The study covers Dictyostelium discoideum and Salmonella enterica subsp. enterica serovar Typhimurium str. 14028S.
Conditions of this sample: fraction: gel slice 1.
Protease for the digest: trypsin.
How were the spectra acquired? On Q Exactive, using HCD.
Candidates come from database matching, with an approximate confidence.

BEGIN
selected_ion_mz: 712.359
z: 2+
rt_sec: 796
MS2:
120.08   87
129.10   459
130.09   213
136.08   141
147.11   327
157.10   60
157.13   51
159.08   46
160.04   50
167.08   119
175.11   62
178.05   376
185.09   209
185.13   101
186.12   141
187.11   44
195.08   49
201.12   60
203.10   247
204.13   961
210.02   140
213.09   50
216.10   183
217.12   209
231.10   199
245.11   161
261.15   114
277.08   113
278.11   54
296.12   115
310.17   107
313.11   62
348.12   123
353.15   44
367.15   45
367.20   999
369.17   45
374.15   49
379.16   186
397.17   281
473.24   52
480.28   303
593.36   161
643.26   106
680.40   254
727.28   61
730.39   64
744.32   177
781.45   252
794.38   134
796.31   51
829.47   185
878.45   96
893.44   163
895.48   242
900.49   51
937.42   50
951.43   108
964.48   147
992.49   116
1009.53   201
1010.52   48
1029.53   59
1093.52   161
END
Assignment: (pyro)-QTTTNNTSLLYGK, probability 0.99
Molecular formula: C61H98N16O23
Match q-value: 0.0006
Source protein: Ubiquitin domain-containing protein (DDB_G0269462, Q55DZ2)
Protein's organism: Dictyostelium discoideum
Peak assignments: 147.11 -> y1 | 204.13 -> y2 | 367.20 -> y3 | 480.28 -> y4 | 593.36 -> y5 | 680.40 -> y6 | 781.45 -> y7 | 895.48 -> y8 | 1009.53 -> y9 | 213.09 -> b2 | 643.26 -> b6 | 744.32 -> b7 | 129.10 -> y1-H2O | 130.09 -> y1-NH3 | 186.12 -> y2-H2O | 187.11 -> y2-NH3 | 878.45 -> y8-NH3 | 992.49 -> y9-NH3 | 195.08 -> b2-H2O | 296.12 -> b3-H2O | 397.17 -> b4-H2O | 727.28 -> b7-NH3 | 185.09 -> a2 | 175.11 -> int. TT-CO | 201.12 -> int. SL | 203.10 -> int. TT | 216.10 -> int. TN | 136.08 -> Y immonium